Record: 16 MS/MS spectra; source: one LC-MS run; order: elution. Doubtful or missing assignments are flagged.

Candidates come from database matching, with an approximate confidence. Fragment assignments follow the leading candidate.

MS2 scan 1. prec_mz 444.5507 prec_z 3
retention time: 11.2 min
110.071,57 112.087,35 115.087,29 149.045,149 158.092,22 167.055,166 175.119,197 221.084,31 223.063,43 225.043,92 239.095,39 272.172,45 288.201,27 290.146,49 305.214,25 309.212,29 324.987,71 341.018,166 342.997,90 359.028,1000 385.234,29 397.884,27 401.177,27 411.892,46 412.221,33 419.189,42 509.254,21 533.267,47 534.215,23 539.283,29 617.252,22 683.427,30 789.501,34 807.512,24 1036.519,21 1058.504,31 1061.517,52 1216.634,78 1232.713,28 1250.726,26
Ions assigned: y(1) at 175.119, y(2) at 290.146, y(3) at 419.189, y(4) at 534.215, b(2)++ at 309.212, y(1)-NH3 at 158.092, y(3)-H2O at 401.177, y(5)-H3PO4 at 617.252, prec-H3PO4+++ at 411.892, immonium R-NH3 at 112.087, cleaved tag at 305.214
Peptide: (+304.21)-RRT(+79.97)DEDR
ID confidence: 99%
Molecular formula: C43[13C]7H88N17[15N]2O21P; Stretches of unproven order: R1-R2

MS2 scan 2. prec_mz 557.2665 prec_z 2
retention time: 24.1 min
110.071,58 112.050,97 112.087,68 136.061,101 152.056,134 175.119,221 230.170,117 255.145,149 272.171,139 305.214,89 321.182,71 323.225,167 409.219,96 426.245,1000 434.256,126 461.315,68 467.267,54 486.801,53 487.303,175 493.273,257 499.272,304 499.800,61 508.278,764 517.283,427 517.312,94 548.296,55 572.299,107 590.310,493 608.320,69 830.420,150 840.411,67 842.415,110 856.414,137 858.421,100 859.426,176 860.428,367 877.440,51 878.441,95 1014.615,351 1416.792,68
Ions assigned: y(1) at 175.119, y(2) at 272.171, y(4) at 426.245, b(1) at 434.256, y(2)-NH3 at 255.145, y(4)-NH3 at 409.219, b(3)-H3PO4 at 590.310, prec-H3PO4++ at 508.278, immonium R-NH3 at 112.087, cleaved tag at 305.214
Peptide: (+304.21)-ESS(+79.97)PGPR
ID confidence: 85%
Other contenders: (+304.21)-ES(+79.97)SPGPR (10%)
Molecular formula: C37[13C]7H74N11[15N]2O18P; Stretches of unproven order: S2-S3, P4-G5

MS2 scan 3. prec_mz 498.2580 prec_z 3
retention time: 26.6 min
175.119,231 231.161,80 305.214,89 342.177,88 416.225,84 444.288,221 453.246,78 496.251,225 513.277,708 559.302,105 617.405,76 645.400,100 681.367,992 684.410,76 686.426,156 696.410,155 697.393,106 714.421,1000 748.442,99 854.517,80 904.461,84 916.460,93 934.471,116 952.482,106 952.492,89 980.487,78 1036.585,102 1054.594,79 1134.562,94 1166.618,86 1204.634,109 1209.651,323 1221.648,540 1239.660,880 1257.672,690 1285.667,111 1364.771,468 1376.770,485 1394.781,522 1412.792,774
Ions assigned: y(1) at 175.119, y(4) at 416.225, y(5) at 513.277, y(7) at 681.367, b(1)++ at 231.161, b(3) at 645.400, b(6) at 980.487, b(8) at 1134.562, y(3)-NH3 at 342.177, y(5)-NH3 at 496.251, y(10)-H3PO4 at 934.471, b(4)-H3PO4 at 714.421, b(8)-H3PO4 at 1036.585, a(3) at 617.405, a(6) at 952.492, cleaved tag at 305.214
Peptide: (+304.21)-RPSS(+79.97)PAPGPSR
ID confidence: 98%
Molecular formula: C54[13C]7H103N18[15N]2O21P; Stretches of unproven order: P2-S3, P5-A6, P9-S10

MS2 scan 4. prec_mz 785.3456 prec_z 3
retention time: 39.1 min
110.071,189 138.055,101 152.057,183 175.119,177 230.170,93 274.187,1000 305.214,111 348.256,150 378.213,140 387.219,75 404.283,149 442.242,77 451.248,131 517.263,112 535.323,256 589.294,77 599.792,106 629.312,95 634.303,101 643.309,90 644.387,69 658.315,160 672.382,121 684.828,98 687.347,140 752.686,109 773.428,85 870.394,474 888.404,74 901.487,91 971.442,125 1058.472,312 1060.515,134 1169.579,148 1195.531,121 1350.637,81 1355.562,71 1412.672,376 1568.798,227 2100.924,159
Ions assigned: y(1) at 175.119, y(2) at 274.187, y(5) at 589.294, b(1) at 404.283, b(2) at 535.323, b(3) at 672.382, b(4) at 773.428, b(4)++ at 387.219, b(5) at 901.487, b(5)++ at 451.248, b(7)++ at 599.792, b(8)++ at 643.309, y(6)-H3PO4 at 658.315, y(8)-H3PO4 at 870.394, y(9)-H3PO4 at 971.442, y(10)-H3PO4 at 1058.472, y(11)-H3PO4 at 1195.531, y(12)-H3PO4 at 1355.562, b(4)-H2O++ at 378.213, b(5)-H2O++ at 442.242, b(8)-H2O++ at 634.303, b(9)-H2O++ at 684.828, a(3) at 644.387, prec-H3PO4+++ at 752.686, immonium H at 110.071, cleaved tag at 305.214
Peptide: (+304.21)-VMHTQC(+57.02)HSTPDS(+79.97)AEDVR
ID confidence: 55%
Other contenders: (+304.21)-VMHTQC(+57.02)HST(+79.97)PDSAEDVR (40%)

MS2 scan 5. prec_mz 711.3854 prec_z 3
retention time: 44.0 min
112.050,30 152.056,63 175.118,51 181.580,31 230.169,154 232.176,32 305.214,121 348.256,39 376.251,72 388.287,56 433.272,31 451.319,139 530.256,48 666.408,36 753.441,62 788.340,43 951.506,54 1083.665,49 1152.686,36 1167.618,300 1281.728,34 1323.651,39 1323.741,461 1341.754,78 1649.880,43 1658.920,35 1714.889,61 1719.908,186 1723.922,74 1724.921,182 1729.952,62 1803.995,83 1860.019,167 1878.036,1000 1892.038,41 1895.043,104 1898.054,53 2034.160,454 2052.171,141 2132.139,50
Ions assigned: y(1) at 451.319, y(3) at 666.408, y(4) at 753.441, b(1) at 376.251, b(5) at 1083.665, y(6)-H3PO4 at 951.506, y(10)-H3PO4 at 1658.920, b(6)-H3PO4 at 1152.686, b(7)-H3PO4 at 1281.728, a(1) at 348.256, prec at 2132.139, cleaved tag at 305.214
Peptide: (+304.21)-ASTSK(+304.21)S(+79.97)ESSQK(+304.21)
ID confidence: 80%

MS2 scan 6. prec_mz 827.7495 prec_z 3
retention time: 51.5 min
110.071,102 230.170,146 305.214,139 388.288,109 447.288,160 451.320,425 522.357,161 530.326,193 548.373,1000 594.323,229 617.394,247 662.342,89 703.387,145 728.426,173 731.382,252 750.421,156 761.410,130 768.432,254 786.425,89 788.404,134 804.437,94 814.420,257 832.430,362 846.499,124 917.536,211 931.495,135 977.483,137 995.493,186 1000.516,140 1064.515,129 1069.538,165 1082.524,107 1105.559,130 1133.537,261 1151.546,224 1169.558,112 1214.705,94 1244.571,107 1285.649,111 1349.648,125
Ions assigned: y(1) at 451.320, y(2) at 548.373, b(2) at 447.288, b(3) at 594.323, b(4) at 731.382, b(5) at 832.430, b(6) at 995.493, b(7) at 1082.524, b(8) at 1169.558, y(3)-H3PO4 at 617.394, y(5)-H3PO4 at 846.499, y(6)-H3PO4 at 917.536, y(9)-H3PO4 at 1214.705, b(3)-CH4SO at 530.326, b(5)-CH4SO at 768.432, b(5)-H2O at 814.420, b(6)-CH4SO at 931.495, b(6)-H2O at 977.483, b(7)-H2O at 1064.515, b(8)-CH4SO at 1105.559, b(8)-H2O at 1151.546, b(10)-H2O at 1349.648, a(4) at 703.387, a(5) at 804.437, immonium H at 110.071, cleaved tag at 305.214
Peptide: (+304.21)-AAM(+15.99)HTYSSPTVATQS(+79.97)PK(+304.21)
ID confidence: 98%
Molecular formula: C92[13C]14H172N23[15N]4O36PS; Stretches of unproven order: A1-A2, P9-S15

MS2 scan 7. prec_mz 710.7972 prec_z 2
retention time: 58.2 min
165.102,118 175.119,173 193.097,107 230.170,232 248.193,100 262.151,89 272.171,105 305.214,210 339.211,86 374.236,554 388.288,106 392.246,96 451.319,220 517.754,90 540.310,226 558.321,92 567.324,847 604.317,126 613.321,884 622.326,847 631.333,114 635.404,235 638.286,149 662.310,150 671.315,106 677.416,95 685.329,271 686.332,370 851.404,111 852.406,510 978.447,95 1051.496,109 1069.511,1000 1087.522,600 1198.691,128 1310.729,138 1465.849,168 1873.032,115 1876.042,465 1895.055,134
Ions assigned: y(1) at 175.119, y(2) at 262.151, y(5) at 685.329, y(7)-H3PO4 at 851.404, b(3)-H3PO4 at 638.286, cleaved tag at 305.214
Peptide: (+304.21)-S(+79.97)PS(+79.97)PYYSR
ID confidence: 90%
Molecular formula: C51[13C]7H88N12[15N]2O23P2; Stretches of unproven order: S1-S3, P4-Y6

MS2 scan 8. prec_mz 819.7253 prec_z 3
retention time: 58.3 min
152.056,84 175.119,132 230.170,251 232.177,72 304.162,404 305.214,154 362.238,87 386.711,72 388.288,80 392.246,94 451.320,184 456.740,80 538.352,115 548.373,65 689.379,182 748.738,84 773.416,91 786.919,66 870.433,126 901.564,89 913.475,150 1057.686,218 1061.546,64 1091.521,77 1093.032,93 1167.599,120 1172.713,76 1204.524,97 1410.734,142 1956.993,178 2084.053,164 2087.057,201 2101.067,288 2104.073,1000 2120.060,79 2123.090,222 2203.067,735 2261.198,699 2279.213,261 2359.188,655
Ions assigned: y(1) at 451.320, y(2) at 538.352, y(4) at 1057.686, y(5) at 1172.713, b(1) at 392.246, y(9)-H3PO4++ at 786.919, b(4)-H3PO4 at 689.379, cleaved tag at 305.214
Peptide: (+304.21)-SLS(+79.97)DS(+79.97)ESDDSK(+304.21)SK(+304.21)
ID confidence: 45%
Other contenders: (+304.21)-SLS(+79.97)DSES(+79.97)DDSK(+304.21)SK(+304.21) (40%)

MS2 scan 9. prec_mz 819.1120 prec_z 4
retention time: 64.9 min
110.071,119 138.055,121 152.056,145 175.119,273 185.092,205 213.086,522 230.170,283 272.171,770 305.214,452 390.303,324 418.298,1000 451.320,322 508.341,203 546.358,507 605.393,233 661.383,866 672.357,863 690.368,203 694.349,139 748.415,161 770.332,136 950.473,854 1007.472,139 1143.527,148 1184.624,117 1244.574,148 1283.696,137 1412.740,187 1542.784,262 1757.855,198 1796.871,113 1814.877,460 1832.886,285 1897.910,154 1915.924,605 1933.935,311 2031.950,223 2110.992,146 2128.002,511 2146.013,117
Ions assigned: y(1) at 175.119, y(2) at 272.171, y(6) at 770.332, b(1) at 418.298, b(2) at 546.358, b(3) at 661.383, b(4) at 748.415, b(6) at 950.473, y(6)-H3PO4 at 672.357, a(1) at 390.303, internal DP-CO at 185.092, internal DP at 213.086, immonium H at 110.071, cleaved tag at 305.214
Peptide: (+304.21)-LQDSSDPDTGSEEEVSSRLS(+79.97)PPHS(+79.97)PR
ID confidence: 35%
Other contenders: (+304.21)-LQDSS(+79.97)DPDTGSEEEVSSRLSPPHS(+79.97)PR (20%); (+304.21)-LQDSSDPDT(+79.97)GSEEEVSSRLSPPHS(+79.97)PR (10%); (+304.21)-LQDSSDPDTGSEEEVS(+79.97)SRLSPPHS(+79.97)PR (5%)

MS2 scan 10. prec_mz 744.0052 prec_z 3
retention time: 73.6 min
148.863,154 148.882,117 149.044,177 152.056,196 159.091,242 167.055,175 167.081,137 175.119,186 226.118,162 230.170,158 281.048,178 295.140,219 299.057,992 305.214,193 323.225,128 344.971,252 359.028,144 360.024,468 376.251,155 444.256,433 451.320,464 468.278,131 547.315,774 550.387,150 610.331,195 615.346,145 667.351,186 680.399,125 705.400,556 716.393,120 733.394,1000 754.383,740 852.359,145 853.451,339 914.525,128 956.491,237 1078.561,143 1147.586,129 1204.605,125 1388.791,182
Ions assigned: y(1) at 175.119, y(4) at 444.256, y(8) at 852.359, b(1) at 376.251, b(3) at 547.315, b(4) at 733.394, y(6)-H3PO4 at 610.331, y(7)-H3PO4 at 667.351, y(8)-H3PO4 at 754.383, y(9)-H3PO4 at 853.451, y(11)-H3PO4 at 1078.561, b(7)-H3PO4 at 956.491, a(4) at 705.400, internal PQ at 226.118, immonium W at 159.091, cleaved tag at 305.214
Peptide: (+304.21)-AGNWPGS(+79.97)PQVSGPS(+79.97)PATR
ID confidence: 99%
Molecular formula: C84[13C]7H143N25[15N]2O34P2; Stretches of unproven order: G2-N3, P5-V10, S11-S14, P15-T17

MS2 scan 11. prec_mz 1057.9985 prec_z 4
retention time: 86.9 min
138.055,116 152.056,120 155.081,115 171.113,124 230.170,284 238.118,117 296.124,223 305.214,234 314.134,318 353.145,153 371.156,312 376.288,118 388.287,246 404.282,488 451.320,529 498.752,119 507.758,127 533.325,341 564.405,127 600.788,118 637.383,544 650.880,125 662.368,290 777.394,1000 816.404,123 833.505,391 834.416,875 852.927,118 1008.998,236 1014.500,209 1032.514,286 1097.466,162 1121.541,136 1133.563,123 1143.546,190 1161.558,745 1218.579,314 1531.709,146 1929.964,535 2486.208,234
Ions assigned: y(1) at 451.320, y(3) at 637.383, y(5) at 833.505, b(1) at 404.282, b(2) at 533.325, b(3) at 662.368, b(4) at 777.394, b(5) at 834.416, b(7) at 1032.514, b(8) at 1161.558, b(9) at 1218.579, b(12) at 1531.709, y(9)-H3PO4++ at 650.880, y(12)-H3PO4++ at 852.927, y(14)-H3PO4 at 1929.964, y(15)-H3PO4++ at 1008.998, b(5)-H2O at 816.404, b(7)-H2O at 1014.500, b(8)-H2O at 1143.546, a(1) at 376.288, a(8) at 1133.563, internal GP at 155.081, internal PTD-H2O at 296.124, internal PTD at 314.134, internal DGPT at 371.156, cleaved tag at 305.214
Peptide: (+304.21)-VEEDGPTEGPTDILDQNSPQC(+57.02)EDREIS(+79.97)PVGEK(+304.21)
ID confidence: 99%
Molecular formula: C161[13C]14H281N42[15N]4O70PS; Stretches of unproven order: P6-T7, P10-D12, I13-S27, P28-V29, G30-E31

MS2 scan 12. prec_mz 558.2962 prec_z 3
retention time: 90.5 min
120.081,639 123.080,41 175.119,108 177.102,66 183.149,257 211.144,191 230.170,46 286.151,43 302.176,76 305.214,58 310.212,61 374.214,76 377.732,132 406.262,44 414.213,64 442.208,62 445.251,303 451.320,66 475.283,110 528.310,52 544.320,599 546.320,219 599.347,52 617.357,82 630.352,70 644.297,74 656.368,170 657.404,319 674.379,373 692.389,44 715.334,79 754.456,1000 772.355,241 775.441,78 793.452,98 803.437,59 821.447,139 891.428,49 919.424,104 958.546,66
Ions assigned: y(1) at 175.119, y(3) at 374.214, y(4) at 445.251, y(5) at 544.320, y(6) at 657.404, y(7) at 754.456, y(7)++ at 377.732, y(9) at 958.546, b(1) at 406.262, b(3) at 644.297, b(4) at 715.334, b(5) at 772.355, b(6) at 919.424, y(2)-NH3 at 286.151, b(2)-H3PO4 at 475.283, b(3)-H3PO4 at 546.320, b(4)-H3PO4 at 617.357, b(5)-H3PO4 at 674.379, b(6)-H3PO4 at 821.447, a(6) at 891.428, internal PL-CO at 183.149, internal PL at 211.144, internal PLV at 310.212, immonium F at 120.081, cleaved tag at 305.214
Peptide: (+304.21)-TS(+79.97)AAGFPLVAAQR
ID confidence: 98%
Molecular formula: C65[13C]7H119N18[15N]2O23P; Stretches of unproven order: S2-A3, A11-Q12

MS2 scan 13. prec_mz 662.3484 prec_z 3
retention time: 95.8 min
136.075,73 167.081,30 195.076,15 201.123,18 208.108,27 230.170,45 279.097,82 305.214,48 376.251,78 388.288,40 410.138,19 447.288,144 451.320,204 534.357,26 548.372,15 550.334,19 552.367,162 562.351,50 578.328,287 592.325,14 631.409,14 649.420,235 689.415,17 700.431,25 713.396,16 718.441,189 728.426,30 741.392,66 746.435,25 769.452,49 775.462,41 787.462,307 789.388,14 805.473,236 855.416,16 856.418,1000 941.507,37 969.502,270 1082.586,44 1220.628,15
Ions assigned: y(1) at 451.320, y(2) at 552.367, y(3) at 649.420, b(1) at 376.251, b(2) at 447.288, b(3) at 578.328, b(4) at 741.392, b(5) at 856.418, b(6) at 969.502, b(7) at 1082.586, y(2)-H2O at 534.357, y(3)-H2O at 631.409, y(4)-H3PO4 at 718.441, y(5)-H3PO4 at 805.473, a(3) at 550.334, a(4) at 713.396, a(6) at 941.507, internal IS at 201.123, internal YD at 279.097, internal MYD at 410.138, immonium Y at 136.075, cleaved tag at 305.214
Peptide: (+304.21)-AAMYDIISS(+79.97)PTK(+304.21)
ID confidence: 95%
Molecular formula: C73[13C]14H144N15[15N]4O28PS; Stretches of unproven order: S8-S9

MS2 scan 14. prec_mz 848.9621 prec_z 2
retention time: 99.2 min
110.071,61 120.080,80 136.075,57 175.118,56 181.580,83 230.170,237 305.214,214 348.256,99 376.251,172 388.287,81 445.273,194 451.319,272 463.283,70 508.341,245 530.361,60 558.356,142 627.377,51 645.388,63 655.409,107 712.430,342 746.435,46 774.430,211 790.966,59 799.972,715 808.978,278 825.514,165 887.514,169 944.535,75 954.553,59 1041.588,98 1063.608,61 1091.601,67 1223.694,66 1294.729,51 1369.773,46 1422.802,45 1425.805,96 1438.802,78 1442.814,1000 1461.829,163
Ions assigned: y(1) at 451.319, y(2) at 508.341, y(3) at 655.409, y(4) at 712.430, y(5) at 825.514, y(6) at 954.553, y(7) at 1041.588, b(1) at 376.251, y(9)-H3PO4 at 1223.694, b(2)-H3PO4 at 445.273, b(3)-H3PO4 at 558.356, b(4)-H3PO4 at 645.388, b(5)-H3PO4 at 774.430, b(6)-H3PO4 at 887.514, b(7)-H3PO4 at 944.535, b(8)-H3PO4 at 1091.601, a(1) at 348.256, prec-H3PO4++ at 799.972, immonium F at 120.080, cleaved tag at 305.214
Peptide: (+304.21)-AS(+79.97)LSEIGFGK(+304.21)
ID confidence: 90%
Other contenders: (+304.21)-ASLS(+79.97)EIGFGK(+304.21) (10%)
Molecular formula: C61[13C]14H124N13[15N]4O24P; Stretches of unproven order: S2-L3

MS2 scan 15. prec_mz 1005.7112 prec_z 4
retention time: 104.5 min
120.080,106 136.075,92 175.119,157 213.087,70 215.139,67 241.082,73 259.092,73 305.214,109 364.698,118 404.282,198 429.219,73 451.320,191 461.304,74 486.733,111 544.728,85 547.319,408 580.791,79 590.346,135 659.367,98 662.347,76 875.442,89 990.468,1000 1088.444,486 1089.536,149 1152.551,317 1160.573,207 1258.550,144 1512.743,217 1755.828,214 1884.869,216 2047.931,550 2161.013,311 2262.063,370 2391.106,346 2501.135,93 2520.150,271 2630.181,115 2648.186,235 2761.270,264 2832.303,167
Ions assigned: y(1) at 175.119, y(5) at 547.319, y(6) at 662.347, y(10) at 1152.551, y(13) at 1512.743, y(15) at 1755.828, y(16) at 1884.869, y(17) at 2047.931, y(18) at 2161.013, y(19) at 2262.063, y(20) at 2391.106, y(21) at 2520.150, b(1) at 404.282, b(2) at 461.304, b(3) at 590.346, b(7) at 1088.444, b(9) at 1258.550, b(4)-H3PO4 at 659.367, b(6)-H3PO4 at 875.442, b(7)-H3PO4 at 990.468, b(8)-H3PO4 at 1089.536, b(9)-H3PO4 at 1160.573, internal TI at 215.139, internal EE-H2O at 241.082, internal EE at 259.092, immonium F at 120.080, immonium Y at 136.075, cleaved tag at 305.214
Peptide: (+304.21)-VGES(+79.97)SEDVALEEETIYENEGFRPYTEDTLSAR
ID confidence: 70%
Other contenders: (+304.21)-VGESS(+79.97)EDVALEEETIYENEGFRPYTEDTLSAR (30%)

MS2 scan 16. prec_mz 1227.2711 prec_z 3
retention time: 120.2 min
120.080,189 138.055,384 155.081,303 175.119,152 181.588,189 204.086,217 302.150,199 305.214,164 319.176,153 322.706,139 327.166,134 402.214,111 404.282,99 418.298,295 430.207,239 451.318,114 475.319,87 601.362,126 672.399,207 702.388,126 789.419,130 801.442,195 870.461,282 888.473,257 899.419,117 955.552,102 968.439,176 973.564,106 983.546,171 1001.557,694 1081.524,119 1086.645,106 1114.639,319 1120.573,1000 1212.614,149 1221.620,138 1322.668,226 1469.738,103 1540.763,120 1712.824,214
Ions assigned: y(1) at 175.119, y(7) at 702.388, y(8) at 789.419, y(11) at 1120.573, y(12) at 1221.620, y(13) at 1322.668, y(14) at 1469.738, y(15) at 1540.763, y(17) at 1712.824, b(1) at 418.298, b(2) at 475.319, b(6) at 899.419, b(9) at 1212.614, b(4)-H3PO4 at 601.362, b(5)-H3PO4 at 672.399, b(6)-H3PO4 at 801.442, b(7)-H3PO4 at 888.473, b(7)-H2O at 968.439, b(8)-H3PO4 at 1001.557, b(8)-H2O at 1081.524, b(9)-H3PO4 at 1114.639, internal PG at 155.081, internal PGF at 302.150, internal QPT at 327.166, internal PGFQ at 430.207, immonium F at 120.080, cleaved tag at 305.214
Peptide: (+304.21)-LGGS(+79.97)AESLIPGFQPTQGDAFTTPSFSAGTGLQR
ID confidence: 99%
Molecular formula: C153[13C]7H249N40[15N]2O55P; Stretches of unproven order: G3-E6, S7-I9, P10-Q16, G17-D18, P23-F25, A27-Q32

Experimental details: The sample was sourced from Mus musculus. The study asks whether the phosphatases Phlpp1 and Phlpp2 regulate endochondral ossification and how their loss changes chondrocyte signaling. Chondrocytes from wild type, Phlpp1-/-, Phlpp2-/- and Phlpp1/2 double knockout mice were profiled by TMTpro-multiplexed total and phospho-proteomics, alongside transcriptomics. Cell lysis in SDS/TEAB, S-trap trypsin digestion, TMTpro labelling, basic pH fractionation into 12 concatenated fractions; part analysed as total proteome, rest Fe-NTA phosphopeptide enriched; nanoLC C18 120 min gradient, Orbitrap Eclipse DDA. The protein sample was treated with trypsin for digestion.